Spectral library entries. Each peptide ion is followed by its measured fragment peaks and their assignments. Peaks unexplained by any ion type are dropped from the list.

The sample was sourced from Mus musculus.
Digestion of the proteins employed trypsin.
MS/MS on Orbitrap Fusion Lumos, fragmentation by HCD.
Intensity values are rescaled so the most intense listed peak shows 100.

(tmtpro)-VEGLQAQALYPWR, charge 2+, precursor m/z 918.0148
(101.071, 15) (imm Q)
(112.087, 15) (imm R-NH3)
(136.076, 43) (imm Y)
(158.093, 21) (y1-NH3+)
(175.119, 89) (y1+)
(305.215, 100) (intact tag)
(376.288, 46) (a1+)
(404.283, 64) (b1+)
(441.224, 45) (y3-NH3+)
(458.252, 58) (y3+)
(533.326, 54) (b2+)
(590.346, 34) (b3+)
(703.432, 45) (b4+)
(902.528, 23) (b6+)
(1004.535, 36) (y8+)
(1030.579, 28) (b7+)
(1101.621, 49) (b8+)
(1245.678, 32) (y10+)
(1302.697, 65) (y11+)
(1431.736, 72) (y12+)
Confidence in the match: 99%